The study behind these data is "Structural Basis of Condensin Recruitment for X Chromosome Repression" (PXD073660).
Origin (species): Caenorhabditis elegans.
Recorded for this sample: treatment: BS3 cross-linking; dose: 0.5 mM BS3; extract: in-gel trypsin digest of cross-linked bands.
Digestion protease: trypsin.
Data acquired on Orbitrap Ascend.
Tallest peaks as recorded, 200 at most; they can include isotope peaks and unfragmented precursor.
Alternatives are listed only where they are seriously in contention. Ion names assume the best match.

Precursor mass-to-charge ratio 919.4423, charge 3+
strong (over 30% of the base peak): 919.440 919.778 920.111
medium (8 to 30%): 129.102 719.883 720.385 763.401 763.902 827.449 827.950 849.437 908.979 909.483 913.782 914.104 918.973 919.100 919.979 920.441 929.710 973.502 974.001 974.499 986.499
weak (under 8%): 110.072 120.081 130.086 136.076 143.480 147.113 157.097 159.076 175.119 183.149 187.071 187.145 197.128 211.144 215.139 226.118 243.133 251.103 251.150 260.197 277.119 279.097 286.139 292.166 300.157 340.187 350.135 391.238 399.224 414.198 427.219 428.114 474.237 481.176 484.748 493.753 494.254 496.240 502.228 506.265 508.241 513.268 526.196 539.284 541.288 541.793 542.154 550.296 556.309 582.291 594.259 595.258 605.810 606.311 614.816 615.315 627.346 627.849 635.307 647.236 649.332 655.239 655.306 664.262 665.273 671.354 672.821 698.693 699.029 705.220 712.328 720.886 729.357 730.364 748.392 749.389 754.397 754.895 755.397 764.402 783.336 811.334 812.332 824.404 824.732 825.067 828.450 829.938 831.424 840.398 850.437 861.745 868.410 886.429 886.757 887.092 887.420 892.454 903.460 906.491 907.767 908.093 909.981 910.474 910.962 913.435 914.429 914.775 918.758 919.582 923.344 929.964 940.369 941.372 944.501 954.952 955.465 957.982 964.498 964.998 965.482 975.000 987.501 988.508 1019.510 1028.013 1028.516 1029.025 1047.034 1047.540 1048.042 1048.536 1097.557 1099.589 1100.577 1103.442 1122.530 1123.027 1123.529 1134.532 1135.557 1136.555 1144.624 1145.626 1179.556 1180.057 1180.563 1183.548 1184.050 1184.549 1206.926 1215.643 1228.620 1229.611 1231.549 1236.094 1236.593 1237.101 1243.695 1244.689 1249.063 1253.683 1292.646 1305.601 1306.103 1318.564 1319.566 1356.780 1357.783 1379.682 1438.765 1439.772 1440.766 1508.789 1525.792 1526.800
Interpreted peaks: y1 +K at 147.11; y2 +I at 260.20; y3 +M at 391.24; y4 +D at 506.27; y5 +E at 635.31; y6 +I at 748.39; y7 +T at 849.44; y8 +H at 986.50; y8 2+ at 493.75; y9 +I at 1099.59; y9 2+ at 550.30; y10 +E at 1228.62; y10 2+ at 614.82; y11 2+ +L at 671.35; y12 +P at 1438.77; y12 2+ at 719.88; y13 +S at 1525.79; y13 2+ at 763.40; y14 2+ +K at 827.45; y15 2+ +Y at 908.98; y16 2+ +E at 973.50; y17 2+ +F at 1047.03; y18 2+ +C[Trioxidation] at 1122.53; y19 2+ +N at 1179.56; y20 2+ +L at 1236.09; y20 3+ at 824.40; b2 +VG at 157.10; b3 +E at 286.14; b4 +L at 399.22; b5 +N at 513.27; b6 +C[Trioxidation] at 664.26; b7 +F at 811.33; b8 +E at 940.37; b9 +Y at 1103.44; b11 +KS at 1318.56; b20 2+ at 1183.55; b21 2+ +M at 1249.06; b22 2+ +I at 1305.60; y1-NH3 at 130.09; y7-H2O at 831.42; y8-H2O 2+ at 484.75; y9-H2O 2+ at 541.29; y10-H2O 2+ at 605.81; y13-H2O 2+ at 754.40; y16-H2O 2+ at 964.50; b5-NH3 at 496.24; b6-NH3 at 647.24; b8-NH3 at 923.34; a2 at 129.10; a7 at 783.34; parent-H2O 3+ at 913.44; parent 3+ at 919.44; GE-CO internal at 159.08; PL-CO internal at 183.15; GE internal at 187.07; TI-CO internal at 187.15; TI-H2O internal at 197.13; PL internal at 211.14; TI internal at 215.14; EL internal at 243.13; IH internal at 251.15; FE internal at 277.12; YK internal at 292.17; GEL internal at 300.16; PLE internal at 340.19; GELN internal at 414.20; SPLE internal at 427.22; C[Trioxidation]FE internal at 428.11; EYKS internal at 508.24; LNC[Trioxidation]F internal at 526.20; NC[Trioxidation]FE internal at 542.15; immonium H at 110.07; immonium F at 120.08; immonium Y at 136.08; y8 2+ iso1 at 494.25; y9-H2O 2+ iso1 at 541.79; y10-H2O 2+ iso1 at 606.31; y12 2+ iso1 at 720.39; y12 2+ iso2 at 720.89; y6 iso1 at 749.39; y13-H2O 2+ iso1 at 754.90; y13-H2O 2+ iso2 at 755.40; y13 2+ iso1 at 763.90; y13 2+ iso2 at 764.40; b7 iso1 at 812.33; y20 3+ iso1 at 824.73; y20 3+ iso2 at 825.07; y14 2+ iso1 at 827.95; y14 2+ iso2 at 828.45; y7 iso1 at 850.44; y15 2+ iso1 at 909.48; y15 2+ iso2 at 909.98; parent 3+ iso1 at 919.78; parent 3+ iso2 at 920.11; parent 3+ iso3 at 920.44; b8 iso1 at 941.37; y16-H2O 2+ iso1 at 965.00; y16 2+ iso1 at 974.00; y16 2+ iso2 at 974.50; y16 2+ iso3 at 975.00; y8 iso1 at 987.50; y8 iso2 at 988.51; y17 2+ iso1 at 1047.54; y17 2+ iso2 at 1048.04; y17 2+ iso3 at 1048.54; y18 2+ iso1 at 1123.03; y18 2+ iso2 at 1123.53; y19 2+ iso1 at 1180.06; y19 2+ iso2 at 1180.56; b20 2+ iso1 at 1184.05; b20 2+ iso2 at 1184.55; y20 2+ iso1 at 1236.59; y20 2+ iso2 at 1237.10; b22 2+ iso1 at 1306.10; b11 iso1 at 1319.57; y12 iso1 at 1439.77; y12 iso2 at 1440.77; y13 iso1 at 1526.80
Ranking:
* VGELNC[Trioxidation]FEYKSPLEIHTIEDMIK	90%
Molecular formula: C121H190N28O41S2; Mass error: -1.2 ppm; Bonds covered: 21 of 22; Protein: Condensin complex subunit dpy-26 (dpy-26, G5EGE9); Residues: 67-89; Protein's organism: Caenorhabditis elegans; Order not fixed by the main ion series: V1-G2